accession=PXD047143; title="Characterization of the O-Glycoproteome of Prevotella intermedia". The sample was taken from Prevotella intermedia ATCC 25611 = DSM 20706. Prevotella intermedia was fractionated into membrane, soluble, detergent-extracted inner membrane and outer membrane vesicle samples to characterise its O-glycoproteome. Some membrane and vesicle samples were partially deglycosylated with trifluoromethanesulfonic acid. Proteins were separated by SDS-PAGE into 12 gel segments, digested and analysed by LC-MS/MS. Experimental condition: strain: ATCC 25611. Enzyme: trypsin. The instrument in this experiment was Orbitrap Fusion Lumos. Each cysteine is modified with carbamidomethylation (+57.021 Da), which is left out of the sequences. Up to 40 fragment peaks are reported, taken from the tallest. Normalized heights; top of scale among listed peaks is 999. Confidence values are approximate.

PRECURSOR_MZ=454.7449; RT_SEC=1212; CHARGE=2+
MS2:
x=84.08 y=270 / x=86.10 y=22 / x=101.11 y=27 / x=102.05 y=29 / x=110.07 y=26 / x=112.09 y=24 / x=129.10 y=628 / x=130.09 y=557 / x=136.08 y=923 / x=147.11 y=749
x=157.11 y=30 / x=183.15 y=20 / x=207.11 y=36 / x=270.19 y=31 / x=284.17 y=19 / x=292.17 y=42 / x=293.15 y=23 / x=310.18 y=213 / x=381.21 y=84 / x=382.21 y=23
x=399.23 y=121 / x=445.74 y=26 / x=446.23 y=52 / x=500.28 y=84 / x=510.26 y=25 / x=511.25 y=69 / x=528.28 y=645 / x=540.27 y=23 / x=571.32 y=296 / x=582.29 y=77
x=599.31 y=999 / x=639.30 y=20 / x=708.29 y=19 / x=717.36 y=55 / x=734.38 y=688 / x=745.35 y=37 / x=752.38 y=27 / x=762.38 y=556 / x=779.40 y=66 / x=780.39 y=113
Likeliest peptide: RLEEAYK, secure, 99%
PTMs: none; Elemental formula: C40H65N11O13; Calculated mass: 907.4763 Da; Precursor mass error: -1.2 ppm; Intensity explained: 95%; Cleavages seen: 6 of 6; Precursor neutral mass: 907.475 Da; Stretches of unproven order: none
Fragment annotation: 147.11 = y_1 +K; 310.18 = y_2 +Y; 381.21 = y_3 +A; 510.26 = y_4 +E; 639.30 = y_5 +E; 752.38 = y_6 +L; 270.19 = b_2 +RL; 399.23 = b_3 +E; 528.28 = b_4 +E; 599.31 = b_5 +A; 762.38 = b_6 +Y; 129.10 = y_1-H2O; 130.09 = y_1-NH3; 292.17 = y_2-H2O; 293.15 = y_2-NH3; 382.21 = b_3-NH3; 511.25 = b_4-NH3; 582.29 = b_5-NH3; 745.35 = b_6-NH3; 500.28 = a_4; 571.32 = a_5; 734.38 = a_6; 445.74 = p-H2O^2+; 446.23 = p-NH3^2+; 84.08 = imm K-NH3; 86.10 = imm L/I; 101.11 = imm K; 102.05 = imm E; 112.09 = imm R-NH3; 136.08 = imm Y